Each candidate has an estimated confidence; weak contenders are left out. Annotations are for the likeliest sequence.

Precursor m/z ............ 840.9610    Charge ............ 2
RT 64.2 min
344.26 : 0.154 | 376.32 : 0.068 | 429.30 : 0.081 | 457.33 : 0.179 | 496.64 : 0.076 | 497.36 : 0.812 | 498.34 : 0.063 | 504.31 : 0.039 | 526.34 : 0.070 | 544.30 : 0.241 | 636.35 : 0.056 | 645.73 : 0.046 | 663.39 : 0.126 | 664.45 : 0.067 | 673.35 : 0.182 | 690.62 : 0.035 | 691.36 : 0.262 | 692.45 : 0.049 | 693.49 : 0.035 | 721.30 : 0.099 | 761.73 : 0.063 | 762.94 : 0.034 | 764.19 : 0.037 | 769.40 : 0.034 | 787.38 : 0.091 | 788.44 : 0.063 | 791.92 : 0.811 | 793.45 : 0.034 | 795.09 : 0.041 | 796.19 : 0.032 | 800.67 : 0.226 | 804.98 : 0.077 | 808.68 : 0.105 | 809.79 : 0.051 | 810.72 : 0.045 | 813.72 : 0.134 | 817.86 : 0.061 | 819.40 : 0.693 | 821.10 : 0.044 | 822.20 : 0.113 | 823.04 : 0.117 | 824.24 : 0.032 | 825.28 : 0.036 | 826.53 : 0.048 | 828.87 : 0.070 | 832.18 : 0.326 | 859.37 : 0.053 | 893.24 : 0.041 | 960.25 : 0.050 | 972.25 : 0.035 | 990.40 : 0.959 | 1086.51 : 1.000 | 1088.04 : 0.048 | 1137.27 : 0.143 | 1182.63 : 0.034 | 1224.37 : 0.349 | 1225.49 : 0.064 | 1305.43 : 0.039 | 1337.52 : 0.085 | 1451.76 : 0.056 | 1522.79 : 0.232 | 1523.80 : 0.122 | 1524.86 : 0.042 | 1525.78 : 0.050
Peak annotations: 990.40 [y(7)+], 1224.37 [y(9)+], 832.18 [precursor-H2O++], 691.36 [b(4)+], 544.30 [b(3)+], 673.35 [b(4)-H2O+], 457.33 [b(2)+], 344.26 [b(1)+], 1137.27 [y(8)+], 663.39 [a(4)+], 822.20 [y(5)+], 721.30 [y(4)+], 1337.52 [y(10)+], 429.30 [a(2)+], 526.34 [b(3)-H2O+], 376.32 [y(1)+], 1225.49 [y(9)+ iso1], 859.37 [b(6)+], 960.25 [b(7)+], 692.45 [b(4)+ iso1], 893.24 [y(6)+], 1305.43 [b(10)+], 504.31 [y(2)+]
Interpretation: [+229.1629]-NISFPATGC[+57.0215]QK[+229.1629]
Estimated probability: 99%
Modified residues: a TMT 6/10/11-plex tag on the N-terminus, carbamidomethylation on C9 and a TMT 6/10/11-plex tag on K11 | Formula: C68[13C]8H123N17[15N]2O21S | Monoisotopic mass: 1679.9071 Da | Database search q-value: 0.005 | Protein's organism: Homo sapiens | Precursor neutral mass: 1679.907 Da | Termini: one end was not made by the enzyme | Residues whose order the peaks leave open: G8-C9

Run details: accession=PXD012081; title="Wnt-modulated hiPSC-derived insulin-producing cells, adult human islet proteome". Sampled organism(s): Homo sapiens. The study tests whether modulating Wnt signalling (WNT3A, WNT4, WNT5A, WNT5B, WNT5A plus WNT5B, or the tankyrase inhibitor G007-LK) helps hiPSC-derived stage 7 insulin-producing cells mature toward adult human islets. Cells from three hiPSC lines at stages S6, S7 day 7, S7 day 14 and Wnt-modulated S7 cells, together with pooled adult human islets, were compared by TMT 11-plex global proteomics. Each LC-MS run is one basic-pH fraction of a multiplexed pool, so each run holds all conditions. Sample details: run type: fraction series; material: hiPSC-derived pancreatic endocrine cells and adult pancreatic islets (mixed in TMT pool); extract: basic pH reversed-phase peptide fraction. Protein cleavage by trypsin. Spectra were recorded on Orbitrap Fusion using CID fragmentation. Low-resolution MS/MS; allow 0.5 m/z on fragment masses.